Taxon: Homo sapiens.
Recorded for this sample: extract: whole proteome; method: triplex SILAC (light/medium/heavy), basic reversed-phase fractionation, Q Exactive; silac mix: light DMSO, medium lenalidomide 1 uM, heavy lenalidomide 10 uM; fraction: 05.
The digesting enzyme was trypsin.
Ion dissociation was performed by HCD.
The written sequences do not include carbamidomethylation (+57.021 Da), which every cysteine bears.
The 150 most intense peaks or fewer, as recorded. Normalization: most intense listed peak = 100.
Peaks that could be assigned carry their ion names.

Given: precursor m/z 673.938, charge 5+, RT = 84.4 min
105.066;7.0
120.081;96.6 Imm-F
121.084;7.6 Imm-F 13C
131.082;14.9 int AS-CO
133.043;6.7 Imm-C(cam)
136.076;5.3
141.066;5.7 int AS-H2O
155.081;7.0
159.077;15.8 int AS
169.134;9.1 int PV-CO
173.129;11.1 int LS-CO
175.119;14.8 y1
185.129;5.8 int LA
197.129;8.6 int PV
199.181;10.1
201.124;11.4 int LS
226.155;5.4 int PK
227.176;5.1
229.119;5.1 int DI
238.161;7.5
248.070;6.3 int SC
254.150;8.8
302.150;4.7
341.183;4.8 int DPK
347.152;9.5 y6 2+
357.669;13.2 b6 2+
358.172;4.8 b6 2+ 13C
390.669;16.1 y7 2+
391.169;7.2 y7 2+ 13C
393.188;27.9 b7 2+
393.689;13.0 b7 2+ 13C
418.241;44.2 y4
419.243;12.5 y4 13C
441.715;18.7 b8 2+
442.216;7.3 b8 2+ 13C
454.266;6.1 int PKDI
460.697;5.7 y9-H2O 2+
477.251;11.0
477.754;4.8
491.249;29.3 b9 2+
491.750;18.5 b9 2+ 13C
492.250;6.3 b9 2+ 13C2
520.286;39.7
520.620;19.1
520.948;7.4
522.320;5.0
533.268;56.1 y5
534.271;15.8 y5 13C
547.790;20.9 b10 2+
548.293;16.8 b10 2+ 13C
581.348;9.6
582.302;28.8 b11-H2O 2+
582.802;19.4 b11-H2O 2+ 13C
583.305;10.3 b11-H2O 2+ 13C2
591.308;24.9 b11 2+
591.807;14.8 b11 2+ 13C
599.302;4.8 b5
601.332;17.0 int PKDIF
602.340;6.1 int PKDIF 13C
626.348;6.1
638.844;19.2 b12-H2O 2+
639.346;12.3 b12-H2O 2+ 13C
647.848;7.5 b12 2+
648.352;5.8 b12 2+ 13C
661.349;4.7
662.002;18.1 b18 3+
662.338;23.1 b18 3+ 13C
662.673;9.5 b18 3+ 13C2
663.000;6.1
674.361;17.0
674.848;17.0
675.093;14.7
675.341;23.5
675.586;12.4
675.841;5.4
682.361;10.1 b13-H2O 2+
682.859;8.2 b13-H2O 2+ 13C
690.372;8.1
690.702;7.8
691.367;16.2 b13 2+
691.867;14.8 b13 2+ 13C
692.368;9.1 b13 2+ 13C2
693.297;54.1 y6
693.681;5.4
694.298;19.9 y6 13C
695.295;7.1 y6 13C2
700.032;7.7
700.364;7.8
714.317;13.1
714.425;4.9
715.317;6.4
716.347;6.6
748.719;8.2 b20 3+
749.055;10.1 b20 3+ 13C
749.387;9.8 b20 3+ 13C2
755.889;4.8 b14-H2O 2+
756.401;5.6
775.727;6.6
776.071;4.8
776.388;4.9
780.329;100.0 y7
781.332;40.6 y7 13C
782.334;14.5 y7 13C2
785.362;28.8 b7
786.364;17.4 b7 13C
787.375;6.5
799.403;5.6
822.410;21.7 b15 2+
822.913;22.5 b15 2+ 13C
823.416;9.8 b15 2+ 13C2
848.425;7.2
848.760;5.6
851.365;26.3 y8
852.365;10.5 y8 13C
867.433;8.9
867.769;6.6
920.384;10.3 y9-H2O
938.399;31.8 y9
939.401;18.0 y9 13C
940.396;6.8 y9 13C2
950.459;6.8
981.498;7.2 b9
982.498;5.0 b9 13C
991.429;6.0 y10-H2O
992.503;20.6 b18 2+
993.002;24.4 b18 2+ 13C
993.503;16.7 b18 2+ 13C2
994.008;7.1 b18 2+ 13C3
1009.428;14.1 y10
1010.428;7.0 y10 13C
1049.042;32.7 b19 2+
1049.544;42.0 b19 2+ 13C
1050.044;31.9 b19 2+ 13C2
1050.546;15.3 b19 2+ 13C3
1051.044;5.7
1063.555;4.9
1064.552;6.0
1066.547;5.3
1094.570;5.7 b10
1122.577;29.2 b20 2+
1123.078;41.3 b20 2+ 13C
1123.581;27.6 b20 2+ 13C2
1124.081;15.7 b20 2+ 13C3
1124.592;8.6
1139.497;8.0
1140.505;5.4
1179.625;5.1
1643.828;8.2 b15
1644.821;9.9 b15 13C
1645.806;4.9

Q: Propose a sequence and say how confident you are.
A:
  TFRGHDAPVLSLSFDPKDIFLASASCDGSVR | 0.99